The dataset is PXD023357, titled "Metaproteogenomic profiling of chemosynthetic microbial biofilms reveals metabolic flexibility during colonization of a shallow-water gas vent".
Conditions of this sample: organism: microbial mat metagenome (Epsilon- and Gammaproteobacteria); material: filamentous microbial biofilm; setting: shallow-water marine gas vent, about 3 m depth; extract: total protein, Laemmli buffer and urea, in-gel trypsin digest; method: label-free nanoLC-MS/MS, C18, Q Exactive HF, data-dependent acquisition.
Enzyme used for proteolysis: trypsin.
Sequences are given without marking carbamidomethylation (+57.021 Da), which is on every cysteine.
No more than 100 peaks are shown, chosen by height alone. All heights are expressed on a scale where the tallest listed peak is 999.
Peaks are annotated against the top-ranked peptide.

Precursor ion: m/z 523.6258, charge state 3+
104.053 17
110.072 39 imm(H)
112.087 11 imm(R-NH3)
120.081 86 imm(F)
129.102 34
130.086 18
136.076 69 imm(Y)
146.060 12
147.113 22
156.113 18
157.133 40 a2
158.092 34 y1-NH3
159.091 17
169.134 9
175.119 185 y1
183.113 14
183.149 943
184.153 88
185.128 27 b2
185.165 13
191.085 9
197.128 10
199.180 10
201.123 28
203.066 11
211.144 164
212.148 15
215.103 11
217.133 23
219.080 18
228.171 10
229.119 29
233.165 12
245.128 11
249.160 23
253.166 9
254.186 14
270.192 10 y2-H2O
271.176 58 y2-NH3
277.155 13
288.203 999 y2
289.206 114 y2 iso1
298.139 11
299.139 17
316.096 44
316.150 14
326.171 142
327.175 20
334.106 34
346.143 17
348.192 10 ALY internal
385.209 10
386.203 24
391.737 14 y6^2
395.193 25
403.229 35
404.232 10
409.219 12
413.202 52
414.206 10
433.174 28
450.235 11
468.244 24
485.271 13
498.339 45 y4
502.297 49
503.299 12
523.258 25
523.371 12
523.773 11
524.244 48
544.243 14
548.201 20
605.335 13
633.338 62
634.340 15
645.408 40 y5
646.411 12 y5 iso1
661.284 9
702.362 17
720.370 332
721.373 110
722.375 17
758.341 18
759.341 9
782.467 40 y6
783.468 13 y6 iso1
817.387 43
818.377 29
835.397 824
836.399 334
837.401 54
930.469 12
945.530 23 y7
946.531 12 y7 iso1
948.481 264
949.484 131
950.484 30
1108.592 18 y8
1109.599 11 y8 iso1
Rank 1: LALYYYHFPLLR - 0.99
Modified residues: none | Formula: C80H113N17O16 | Calculated mass: 1567.8551 Da | Backbone bonds with an ion: 8 of 11 | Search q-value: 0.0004